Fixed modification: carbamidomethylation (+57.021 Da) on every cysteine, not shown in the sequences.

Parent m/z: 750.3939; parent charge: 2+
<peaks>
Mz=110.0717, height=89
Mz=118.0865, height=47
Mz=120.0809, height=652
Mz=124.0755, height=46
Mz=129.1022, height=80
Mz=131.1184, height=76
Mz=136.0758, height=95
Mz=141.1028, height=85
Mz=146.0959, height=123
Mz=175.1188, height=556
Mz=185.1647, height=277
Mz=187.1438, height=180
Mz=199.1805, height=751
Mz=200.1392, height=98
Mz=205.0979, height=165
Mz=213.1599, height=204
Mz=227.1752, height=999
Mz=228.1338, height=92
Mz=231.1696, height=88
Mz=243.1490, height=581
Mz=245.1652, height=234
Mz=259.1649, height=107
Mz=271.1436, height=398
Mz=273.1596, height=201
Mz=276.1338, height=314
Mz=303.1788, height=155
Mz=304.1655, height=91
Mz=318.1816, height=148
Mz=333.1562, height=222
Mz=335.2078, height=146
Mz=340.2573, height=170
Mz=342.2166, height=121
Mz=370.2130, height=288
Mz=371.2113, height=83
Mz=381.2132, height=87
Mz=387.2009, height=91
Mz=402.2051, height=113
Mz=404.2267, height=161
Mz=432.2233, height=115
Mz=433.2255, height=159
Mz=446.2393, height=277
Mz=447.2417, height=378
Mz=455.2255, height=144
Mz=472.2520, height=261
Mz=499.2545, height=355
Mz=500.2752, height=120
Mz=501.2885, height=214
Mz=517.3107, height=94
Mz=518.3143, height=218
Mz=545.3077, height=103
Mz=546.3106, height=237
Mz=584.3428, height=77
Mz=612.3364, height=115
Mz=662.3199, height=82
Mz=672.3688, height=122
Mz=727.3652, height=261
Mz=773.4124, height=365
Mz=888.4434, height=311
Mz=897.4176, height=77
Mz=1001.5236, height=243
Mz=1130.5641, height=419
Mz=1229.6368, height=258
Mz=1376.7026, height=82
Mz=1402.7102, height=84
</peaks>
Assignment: [+26.0157]-PFVELDTSLPAER, 85%
Monoisotopic mass: 1498.7668 Da
Error: +4.3 ppm
Intensity explained: 42%
Backbone bonds with an ion: 10 of 12
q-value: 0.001
Peak assignments: 120.0809 Imm-F | 124.0755 b1 | 175.1188 y1 | 243.1490 a2 | 271.1436 b2 | 304.1655 y2 | 342.2166 a3 | 370.2130 b3 | 455.2255 y4-NH3 | 472.2520 y4 | 499.2545 b4 | 584.3428 a5 | 612.3364 b5 | 672.3688 y6 | 727.3652 b6 | 773.4124 y7 | 888.4434 y8 | 1001.5236 y9 | 1130.5641 y10 | 1229.6368 y11 | 1376.7026 y12

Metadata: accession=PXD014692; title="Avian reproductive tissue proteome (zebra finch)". Organism of origin: Taeniopygia guttata. The sample: run type: fraction series; extract: RIPA buffer protein extract, SDS-PAGE in-gel tryptic digest. The protease used was trypsin. The fragmentation method was HCD, and the measurements were made on Q Exactive.